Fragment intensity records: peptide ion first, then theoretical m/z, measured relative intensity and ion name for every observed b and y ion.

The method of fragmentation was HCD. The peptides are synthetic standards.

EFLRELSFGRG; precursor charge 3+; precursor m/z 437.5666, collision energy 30
(218.619 3) (y4++), (262.135 3) (y5++), (289.162 37) (y3+), (436.230 50) (y4+), (438.235 3) (b7++), (461.249 25) (y8++),
(517.791 46) (y9++), (523.262 100) (y5+), (591.325 15) (y10++), (636.346 7) (y6+), (675.346 3) (b5+), (765.389 4) (y7+)

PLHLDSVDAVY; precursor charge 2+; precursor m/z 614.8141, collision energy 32
(182.081 100) (y1+), (211.144 14) (b2+), (281.150 17) (y2+), (332.177 4) (b6++), (348.203 13) (b3+), (381.711 3) (b7++),
(439.224 60) (b8++), (461.287 10) (b4+), (474.743 12) (b9++), (576.314 16) (b5+), (653.314 3) (y6+), (663.346 20) (b6+),
(762.414 13) (b7+), (877.441 57) (b8+), (948.479 97) (b9+), (1047.547 14) (b10+)

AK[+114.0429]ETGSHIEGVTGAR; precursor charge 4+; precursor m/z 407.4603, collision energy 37
(152.092 1) (y3++), (175.119 45) (y1+), (202.616 11) (y4++), (246.156 16) (y2+), (303.178 100) (y3+), (314.182 9) (b2+),
(404.225 77) (y4+), (413.196 15) (b7++), (443.225 7) (b3+), (469.738 2) (b8++), (470.254 5) (y9++), (534.259 5) (b9++),
(544.273 1) (b4+), (560.315 10) (y6+), (562.770 3) (b10++), (592.805 1) (y12++), (601.294 2) (b5+), (688.326 9) (b6+),
(689.358 18) (y7+), (802.442 11) (y8+), (825.385 10) (b7+)

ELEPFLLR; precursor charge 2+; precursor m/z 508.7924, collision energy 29
(175.119 8) (y1+), (243.134 14) (b2+), (274.681 1) (y4++), (288.203 15) (y2+), (323.208 59) (y5++), (372.177 3) (b3+),
(401.287 13) (y3+), (548.355 13) (y4+), (645.408 100) (y5+), (774.451 24) (y6+)

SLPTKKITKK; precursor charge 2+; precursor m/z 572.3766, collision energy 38
(147.113 54) (y1+), (201.123 18) (b2+), (275.208 9) (y2+), (373.268 4) (y6++), (376.255 16) (y3+), (423.792 6) (y7++),
(472.319 100) (y8++), (489.340 19) (y4+), (528.861 6) (y9++), (617.434 25) (y5+), (745.529 24) (y6+), (846.577 36) (y7+),
(943.630 73) (y8+)